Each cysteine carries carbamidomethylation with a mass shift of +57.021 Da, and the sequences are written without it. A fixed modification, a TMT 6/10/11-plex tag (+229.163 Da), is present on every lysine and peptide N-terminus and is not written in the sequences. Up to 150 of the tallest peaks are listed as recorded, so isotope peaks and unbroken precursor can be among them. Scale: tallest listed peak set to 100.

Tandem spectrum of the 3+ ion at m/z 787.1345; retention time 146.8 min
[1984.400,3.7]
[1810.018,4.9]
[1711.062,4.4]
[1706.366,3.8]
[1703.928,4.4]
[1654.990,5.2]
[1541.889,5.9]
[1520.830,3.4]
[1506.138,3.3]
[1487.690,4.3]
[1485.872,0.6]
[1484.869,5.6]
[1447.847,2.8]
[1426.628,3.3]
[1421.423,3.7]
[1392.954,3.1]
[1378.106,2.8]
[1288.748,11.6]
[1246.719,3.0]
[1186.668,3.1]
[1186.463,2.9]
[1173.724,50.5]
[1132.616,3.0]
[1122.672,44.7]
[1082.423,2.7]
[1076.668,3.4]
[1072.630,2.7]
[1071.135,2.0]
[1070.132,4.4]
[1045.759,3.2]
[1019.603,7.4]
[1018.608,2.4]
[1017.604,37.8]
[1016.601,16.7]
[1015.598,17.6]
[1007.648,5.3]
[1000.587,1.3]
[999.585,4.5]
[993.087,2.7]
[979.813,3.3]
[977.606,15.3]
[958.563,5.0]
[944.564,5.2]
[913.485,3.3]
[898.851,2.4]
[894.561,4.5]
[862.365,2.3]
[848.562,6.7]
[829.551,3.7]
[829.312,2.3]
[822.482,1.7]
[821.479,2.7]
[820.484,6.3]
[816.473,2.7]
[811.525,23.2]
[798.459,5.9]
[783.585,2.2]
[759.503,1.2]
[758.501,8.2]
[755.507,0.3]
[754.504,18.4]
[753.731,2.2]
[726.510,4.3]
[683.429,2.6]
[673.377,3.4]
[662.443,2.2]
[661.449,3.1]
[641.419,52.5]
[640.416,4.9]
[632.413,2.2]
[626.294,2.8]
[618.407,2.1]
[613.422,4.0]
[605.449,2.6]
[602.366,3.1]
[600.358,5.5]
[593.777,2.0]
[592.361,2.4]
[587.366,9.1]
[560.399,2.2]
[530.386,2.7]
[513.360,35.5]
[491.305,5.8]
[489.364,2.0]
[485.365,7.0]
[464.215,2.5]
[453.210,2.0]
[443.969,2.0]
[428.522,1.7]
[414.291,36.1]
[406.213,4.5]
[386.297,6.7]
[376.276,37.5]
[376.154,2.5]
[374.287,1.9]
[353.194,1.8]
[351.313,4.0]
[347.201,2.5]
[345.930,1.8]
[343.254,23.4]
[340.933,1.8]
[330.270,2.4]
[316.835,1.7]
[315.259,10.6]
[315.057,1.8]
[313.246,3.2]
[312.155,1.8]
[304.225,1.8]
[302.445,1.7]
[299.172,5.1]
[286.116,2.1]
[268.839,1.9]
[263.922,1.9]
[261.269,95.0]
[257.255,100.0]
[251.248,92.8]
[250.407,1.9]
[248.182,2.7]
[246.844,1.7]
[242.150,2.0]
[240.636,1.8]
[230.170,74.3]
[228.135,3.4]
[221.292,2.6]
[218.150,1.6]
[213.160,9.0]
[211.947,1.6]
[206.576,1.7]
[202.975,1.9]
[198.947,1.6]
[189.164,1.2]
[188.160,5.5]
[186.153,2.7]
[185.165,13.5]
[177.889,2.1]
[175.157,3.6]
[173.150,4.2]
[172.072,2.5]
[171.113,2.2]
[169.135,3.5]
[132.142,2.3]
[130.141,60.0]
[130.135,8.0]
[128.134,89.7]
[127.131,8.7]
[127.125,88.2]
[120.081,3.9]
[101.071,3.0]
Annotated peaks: 376.276 [y1], 491.305 [y2], 848.562 [y3], 977.606 [y4], 1076.668 [y5], 1173.724 [y6], 587.366 [y6²⁺], 1288.748 [y7], 343.254 [b1], 414.291 [b2], 513.360 [b3], 641.419 [b4], 754.504 [b5], 811.525 [b6], 958.563 [b7], 1186.668 [b9], 1484.869 [y9-CH4SO], 1541.889 [y10-CH4SO], 1654.990 [y11-CH4SO], 894.561 [b7-CH4SO], 1007.648 [b8-CH4SO], 1122.672 [b9-CH4SO], 315.259 [a1], 386.297 [a2], 485.365 [a3], 613.422 [a4], 726.510 [a5], 299.172 [internal AVQ], 312.155 [internal DPV], 376.154 [internal M(ox)LD], 683.429 [internal PVEK], 798.459 [internal PVEKD], 101.071 [immonium Q], 230.170 [whole tag], 127.125 [reporter ion], 127.131 [reporter ion], 128.134 [reporter ion], 130.135 [reporter ion], 130.141 [reporter ion], 755.507 [b5 iso1], 1485.872 [y9-CH4SO iso1]
Match: LAVQLGM(ox)LDPVEKDK
Conf.: almost certain, 99%
Molecular formula: C97[13C]12H186N21[15N]3O30S; Monoisotopic mass: 2358.3801 Da; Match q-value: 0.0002; Source protein: Peroxiredoxin 6, 1-Cys peroxiredoxin (MGAL_10B004040, A0A8B6FA66); Neutral mass: 2358.382 Da; Order taken from the database: none

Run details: The sample was obtained from Mytilus galloprovincialis. Conditions of this sample: run type: fraction series; material: gills; mixed conditions: control, solvent control (acetone) and TDCPP 10 µg/L at 7 and 28 days; extract: high pH reversed-phase peptide fraction; fraction: fraction 6. The digesting enzyme was trypsin. Instrument | LTQ Orbitrap Elite.